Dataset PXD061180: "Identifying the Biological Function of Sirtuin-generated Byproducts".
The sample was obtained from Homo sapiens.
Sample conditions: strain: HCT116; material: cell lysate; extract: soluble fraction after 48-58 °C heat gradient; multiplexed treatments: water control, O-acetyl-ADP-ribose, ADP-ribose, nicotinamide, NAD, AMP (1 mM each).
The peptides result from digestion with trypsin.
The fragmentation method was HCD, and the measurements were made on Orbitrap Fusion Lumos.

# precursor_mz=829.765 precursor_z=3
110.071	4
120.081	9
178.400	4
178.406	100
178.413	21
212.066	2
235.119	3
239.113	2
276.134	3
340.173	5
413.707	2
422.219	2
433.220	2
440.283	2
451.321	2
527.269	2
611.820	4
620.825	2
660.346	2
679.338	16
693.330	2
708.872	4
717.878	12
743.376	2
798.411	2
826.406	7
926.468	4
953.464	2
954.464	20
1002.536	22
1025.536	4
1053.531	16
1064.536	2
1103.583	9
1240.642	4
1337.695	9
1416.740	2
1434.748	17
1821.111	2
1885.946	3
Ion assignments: H immonium 110.071, F immonium 120.081, int PH 235.119, int HT 239.113, int FQ 276.134, int PPHT 433.220, y12-H2O^2 611.820, y12^2 620.825, y13-H2O^2 660.346, b4 679.338, y7 693.330, y14-H2O^2 708.872, y14^2 717.878, b11^2 743.376, a5 798.411, b5 826.406, a6 926.468, b6 954.464, y10 1002.536, a7 1025.536, b7 1053.531, b17^2 1064.536, y11 1103.583, y12 1240.642, y13 1337.695, y14-H2O 1416.740, y14 1434.748
Ranked matches:
1) (tmtpro)-GN(-nh3)GYFQVPPHTPVIFGEAGGR (fair)
Observed mass: 2486.273 Da